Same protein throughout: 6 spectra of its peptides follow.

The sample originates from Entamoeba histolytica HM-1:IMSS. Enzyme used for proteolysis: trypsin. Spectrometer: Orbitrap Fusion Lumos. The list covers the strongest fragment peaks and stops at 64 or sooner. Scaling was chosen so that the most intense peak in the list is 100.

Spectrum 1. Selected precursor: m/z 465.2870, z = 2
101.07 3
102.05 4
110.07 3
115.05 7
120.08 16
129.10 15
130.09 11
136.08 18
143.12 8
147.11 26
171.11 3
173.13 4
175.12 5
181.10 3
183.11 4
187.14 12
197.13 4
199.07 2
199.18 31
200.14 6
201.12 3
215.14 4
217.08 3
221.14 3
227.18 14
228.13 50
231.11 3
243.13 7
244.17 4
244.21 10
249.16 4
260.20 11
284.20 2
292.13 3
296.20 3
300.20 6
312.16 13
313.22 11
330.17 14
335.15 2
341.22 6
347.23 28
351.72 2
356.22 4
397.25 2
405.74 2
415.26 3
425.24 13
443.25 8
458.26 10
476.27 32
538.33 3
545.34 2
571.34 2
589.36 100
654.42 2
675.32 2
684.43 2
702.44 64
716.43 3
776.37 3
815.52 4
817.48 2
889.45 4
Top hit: GGLIIESIK
Reliability: high, 99%
Fragment assignments: 147.11 is y1, 260.20 is y2, 347.23 is y3, 476.27 is y4, 589.36 is y5, 702.44 is y6, 351.72 is y6^2, 815.52 is y7, 115.05 is b2, 228.13 is b3, 341.22 is b4, 129.10 is y1-18, 130.09 is y1-17, 458.26 is y4-18, 571.34 is y5-18, 684.43 is y6-18, 200.14 is a3, 313.22 is a4, 143.12 is int. GL-28, 171.11 is int. GL, 173.13 is int. SI-28, 183.11 is int. SI-18, 199.07 is int. ES-18, 199.18 is int. LI-28, 201.12 is int. SI, 215.14 is int. IE-28, 217.08 is int. ES, 227.18 is int. LI, 243.13 is int. IE, 284.20 is int. GLI, 312.16 is int. IES-18, 330.17 is int. IES, 356.22 is int. IIE, 443.25 is int. IIES, 102.05 is Imm-E

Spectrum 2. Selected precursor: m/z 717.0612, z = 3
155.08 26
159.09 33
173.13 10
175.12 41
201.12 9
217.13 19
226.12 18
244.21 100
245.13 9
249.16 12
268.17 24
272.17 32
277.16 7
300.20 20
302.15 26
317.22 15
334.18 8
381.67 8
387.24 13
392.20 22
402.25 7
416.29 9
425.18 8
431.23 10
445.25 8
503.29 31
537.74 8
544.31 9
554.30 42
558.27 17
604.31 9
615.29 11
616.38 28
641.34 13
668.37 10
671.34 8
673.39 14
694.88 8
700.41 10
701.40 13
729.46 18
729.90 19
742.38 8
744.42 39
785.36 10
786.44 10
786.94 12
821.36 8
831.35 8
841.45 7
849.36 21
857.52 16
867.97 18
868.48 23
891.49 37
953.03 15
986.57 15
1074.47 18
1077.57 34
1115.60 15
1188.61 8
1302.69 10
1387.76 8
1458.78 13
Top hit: FPGIYIASGKEEQLLTINR
Reliability: high, 99%
Fragment assignments: 175.12 is y1, 402.25 is y3, 503.29 is y4, 616.38 is y5, 729.46 is y6, 857.52 is y7, 986.57 is y8, 1115.60 is y9, 1387.76 is y12, 1458.78 is y13, 729.90 is y13^2, 786.44 is y14^2, 867.97 is y15^2, 953.03 is y17^2, 245.13 is b2, 302.15 is b3, 217.13 is a2, 268.17 is int. PGI, 334.18 is int. GIY, 431.23 is int. PGIY, 544.31 is int. PGIYI, 786.94 is y14^2+i, 868.48 is y15^2+i

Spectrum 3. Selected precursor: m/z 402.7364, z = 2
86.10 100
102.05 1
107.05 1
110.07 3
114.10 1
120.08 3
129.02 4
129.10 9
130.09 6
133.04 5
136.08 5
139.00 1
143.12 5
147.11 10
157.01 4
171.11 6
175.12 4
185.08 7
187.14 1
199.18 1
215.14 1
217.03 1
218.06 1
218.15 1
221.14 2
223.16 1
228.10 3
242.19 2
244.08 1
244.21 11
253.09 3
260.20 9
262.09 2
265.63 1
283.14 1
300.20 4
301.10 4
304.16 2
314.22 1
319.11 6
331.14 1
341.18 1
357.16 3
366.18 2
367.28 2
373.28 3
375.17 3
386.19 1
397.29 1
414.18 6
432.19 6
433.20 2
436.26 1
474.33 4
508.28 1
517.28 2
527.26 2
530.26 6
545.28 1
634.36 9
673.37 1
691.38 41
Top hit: LGC(+57.02)TILK
Reliability: high, 99%
Fragment assignments: 147.11 is y1, 260.20 is y2, 373.28 is y3, 474.33 is y4, 634.36 is y5, 691.38 is y6, 171.11 is b2, 331.14 is b3, 432.19 is b4, 545.28 is b5, 129.10 is y1-18, 130.09 is y1-17, 242.19 is y2-18, 673.37 is y6-18, 414.18 is b4-18, 527.26 is b5-18, 143.12 is a2, 517.28 is a5, 187.14 is int. TI-28, 215.14 is int. TI, 218.06 is int. GC(+57.02), 244.08 is int. C(+57.02)T-18, 262.09 is int. C(+57.02)T, 301.10 is int. GC(+57.02)T-18, 319.11 is int. GC(+57.02)T, 357.16 is int. C(+57.02)TI-18, 375.17 is int. C(+57.02)TI, 86.10 is Imm-L/I, 133.04 is Imm-C(cam)

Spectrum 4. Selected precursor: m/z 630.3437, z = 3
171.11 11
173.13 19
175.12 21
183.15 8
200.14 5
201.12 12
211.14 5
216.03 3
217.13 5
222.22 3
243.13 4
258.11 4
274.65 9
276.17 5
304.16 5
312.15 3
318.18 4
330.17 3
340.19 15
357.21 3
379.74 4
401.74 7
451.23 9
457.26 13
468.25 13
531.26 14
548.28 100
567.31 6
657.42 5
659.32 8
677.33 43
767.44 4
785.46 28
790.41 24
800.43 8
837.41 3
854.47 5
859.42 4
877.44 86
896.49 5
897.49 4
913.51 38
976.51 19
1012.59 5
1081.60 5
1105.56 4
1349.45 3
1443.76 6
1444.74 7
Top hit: LGFKPLEQVSLEPFER
Reliability: high, 99%
Fragment assignments: 175.12 is y1, 304.16 is y2, 451.23 is y3, 548.28 is y4, 274.65 is y4^2, 677.33 is y5, 790.41 is y6, 877.44 is y7, 976.51 is y8, 1443.76 is y12, 171.11 is b2, 318.18 is b3, 785.46 is b7, 913.51 is b8, 457.26 is b8^2, 1012.59 is b9, 531.26 is y4-17, 659.32 is y5-18, 767.44 is b7-18, 896.49 is b8-17, 1081.60 is b10-18, 173.13 is int. SL-28, 183.15 is int. PL-28, 201.12 is int. SL, 211.14 is int. PL, 243.13 is int. LE, 258.11 is int. EQ, 276.17 is int. FK, 312.15 is int. SLE-18, 330.17 is int. SLE, 340.19 is int. PLE, 468.25 is int. PLEQ, 567.31 is int. PLEQV

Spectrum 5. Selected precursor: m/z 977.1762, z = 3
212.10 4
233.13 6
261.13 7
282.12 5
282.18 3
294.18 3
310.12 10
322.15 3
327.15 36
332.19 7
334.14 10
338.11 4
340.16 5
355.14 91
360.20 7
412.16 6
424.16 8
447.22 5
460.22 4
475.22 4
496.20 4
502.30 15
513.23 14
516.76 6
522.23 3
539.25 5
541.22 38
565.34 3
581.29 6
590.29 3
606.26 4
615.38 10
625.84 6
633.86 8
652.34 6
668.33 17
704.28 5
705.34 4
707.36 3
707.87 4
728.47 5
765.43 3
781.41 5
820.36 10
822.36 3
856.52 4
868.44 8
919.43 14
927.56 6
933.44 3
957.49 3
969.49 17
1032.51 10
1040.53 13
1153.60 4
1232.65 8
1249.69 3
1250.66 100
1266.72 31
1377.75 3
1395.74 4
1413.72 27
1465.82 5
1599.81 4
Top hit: M(+15.99)LVDMVDVIFADVAQPNQAQIIGLNAK
Reliability: high, 99%
Fragment assignments: 332.19 is y3, 502.30 is y5, 615.38 is y6, 728.47 is y7, 856.52 is y8, 927.56 is y9, 1266.72 is y12, 633.86 is y12^2, 1465.82 is y14, 261.13 is b2, 360.20 is b3, 475.22 is b4, 606.26 is b5, 705.34 is b6, 820.36 is b7, 919.43 is b8, 1032.51 is b9, 1249.69 is y12-17, 1377.75 is y13-17, 1599.81 is b15-64, 233.13 is a2, 447.22 is a4, 334.14 is int. FAD, 340.16 is int. QPN, 539.25 is int. PNQAQ, 652.34 is int. PNQAQI

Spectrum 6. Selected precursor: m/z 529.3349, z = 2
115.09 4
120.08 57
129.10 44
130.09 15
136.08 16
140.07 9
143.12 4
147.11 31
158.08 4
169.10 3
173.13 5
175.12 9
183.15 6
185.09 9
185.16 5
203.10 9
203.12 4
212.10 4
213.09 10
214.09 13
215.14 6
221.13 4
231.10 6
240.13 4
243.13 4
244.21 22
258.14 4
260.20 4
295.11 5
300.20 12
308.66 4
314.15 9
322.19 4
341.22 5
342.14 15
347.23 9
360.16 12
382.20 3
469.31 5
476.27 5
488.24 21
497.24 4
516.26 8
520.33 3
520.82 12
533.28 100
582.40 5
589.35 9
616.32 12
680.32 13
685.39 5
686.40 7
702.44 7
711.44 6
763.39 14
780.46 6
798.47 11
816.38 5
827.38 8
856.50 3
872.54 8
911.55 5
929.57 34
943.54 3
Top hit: KGGLIIESIK
Reliability: high, 99%
Fragment assignments: 147.11 is y1, 260.20 is y2, 347.23 is y3, 476.27 is y4, 589.35 is y5, 702.44 is y6, 872.54 is y8, 929.57 is y9, 469.31 is b5, 582.40 is b6, 711.44 is b7, 798.47 is b8, 911.55 is b9, 129.10 is y1-18, 130.09 is y1-17, 169.10 is b2-17, 780.46 is b8-18, 520.33 is p-18^2, 520.82 is p-17^2, 341.22 is int. GGLI

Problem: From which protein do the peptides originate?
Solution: rRNA 2'-O-methyltransferase fibrillarin (EHI_118840, C4LYN2).

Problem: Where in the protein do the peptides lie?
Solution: FPGIYIASGKEEQLLTINR (79-97), LGCTILK (131-137), MLVDMVDVIFADVAQPNQAQIIGLNAK (212-238), KGGLIIESIK (243-252), GGLIIESIK (244-252), LGFKPLEQVSLEPFER (276-291).

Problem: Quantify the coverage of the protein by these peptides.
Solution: 26% of the protein: 79 of 305 residues.